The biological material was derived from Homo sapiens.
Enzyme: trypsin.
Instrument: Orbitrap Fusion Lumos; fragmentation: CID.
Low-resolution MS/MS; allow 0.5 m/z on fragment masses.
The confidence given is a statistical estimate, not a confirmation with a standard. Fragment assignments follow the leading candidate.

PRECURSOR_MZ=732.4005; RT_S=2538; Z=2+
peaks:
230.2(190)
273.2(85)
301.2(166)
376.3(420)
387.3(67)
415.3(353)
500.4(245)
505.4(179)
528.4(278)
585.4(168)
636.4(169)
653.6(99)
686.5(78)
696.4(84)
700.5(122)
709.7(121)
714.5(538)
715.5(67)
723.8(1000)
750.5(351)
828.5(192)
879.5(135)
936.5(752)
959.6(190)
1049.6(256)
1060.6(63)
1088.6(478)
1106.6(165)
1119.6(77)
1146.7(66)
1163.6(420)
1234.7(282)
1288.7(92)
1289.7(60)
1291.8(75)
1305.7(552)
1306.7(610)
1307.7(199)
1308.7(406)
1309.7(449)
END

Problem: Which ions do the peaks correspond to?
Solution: a1+ at 273.2, b1+ at 301.2, y1+ at 376.3, a2+ at 387.3, b2+ at 415.3, a3+ at 500.4, y2+ at 505.4, b3+ at 528.4, b4+ at 585.4, y3+ at 636.4, a5+ at 686.5, b5-H2O+ at 696.4, b5+ at 714.5, b5+ isotope at 715.5, prec-H2O++ at 723.8, y4+ at 750.5, b6+ at 828.5, y5+ at 879.5, y6+ at 936.5, b7+ at 959.6, y7+ at 1049.6, a8+ at 1060.6, b8+ at 1088.6, y8-NH3+ at 1146.7, y8+ at 1163.6

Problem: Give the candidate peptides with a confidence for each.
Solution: [TMT6plex]-ANLGENMEK[TMT6plex] (near certain)

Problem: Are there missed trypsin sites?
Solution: The peptide contains none.

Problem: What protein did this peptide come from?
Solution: Cytoskeleton-associated protein 2 (CKAP2, Q8WWK9), residues 514 to 522.

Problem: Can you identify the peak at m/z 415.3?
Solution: Peak m/z 415.3 -> b2+: the first 2 residues (AN), charge 1+.